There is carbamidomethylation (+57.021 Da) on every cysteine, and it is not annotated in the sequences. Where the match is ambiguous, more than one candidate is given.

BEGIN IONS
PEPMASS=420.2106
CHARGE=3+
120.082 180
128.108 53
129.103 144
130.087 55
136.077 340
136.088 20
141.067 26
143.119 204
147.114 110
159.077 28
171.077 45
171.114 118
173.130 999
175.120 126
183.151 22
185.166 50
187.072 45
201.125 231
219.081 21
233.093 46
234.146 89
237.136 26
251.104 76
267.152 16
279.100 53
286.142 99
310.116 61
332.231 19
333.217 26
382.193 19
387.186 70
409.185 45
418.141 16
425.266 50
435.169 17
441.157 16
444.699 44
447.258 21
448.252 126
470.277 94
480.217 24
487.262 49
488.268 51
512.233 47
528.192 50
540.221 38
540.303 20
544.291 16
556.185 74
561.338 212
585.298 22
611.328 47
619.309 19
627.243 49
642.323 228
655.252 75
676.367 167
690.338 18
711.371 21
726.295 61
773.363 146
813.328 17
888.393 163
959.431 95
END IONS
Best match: SLVADMGN(+0.98)HVSK, very strong, 99%
Formula: C52H87N15O19S
Theoretical neutral mass: 1257.6023 Da
Error: +6.1 ppm
Matched intensity: 57%
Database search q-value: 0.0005
Order not fixed by the main ion series: S1-L2
Ions assigned: 129.10 -> y1-H2O | 130.09 -> y1-NH3 | 143.12 -> int VA-CO | 147.11 -> y1 | 159.08 -> int AD-CO | 171.11 -> int VA | 173.13 -> a2 | 187.07 -> int AD | 201.13 -> b2 | 234.15 -> y2 | 237.14 -> int HV | 286.14 -> int VAD | 310.12 -> int GN(+0.98)H | 333.22 -> y3 | 387.19 -> y7^2+ | 409.19 -> int GN(+0.98)HV | 441.16 -> int MGN(+0.98)H | 444.70 -> y8^2+ | 470.28 -> y4 | 480.22 -> y9^2+ | 585.30 -> y5 | 642.32 -> y6 | 773.36 -> y7 | 888.39 -> y8 | 959.43 -> y9

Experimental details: Source organism: Arabidopsis thaliana. Recorded for this sample: strain: Col-0; genotype: wild type; material: seedlings (cotyledons); treatment: lincomycin; time: 6 days after sowing; extract: soluble protein fraction. Peptides were produced with trypsin as the protease. Tandem mass spectra were obtained on Q Exactive.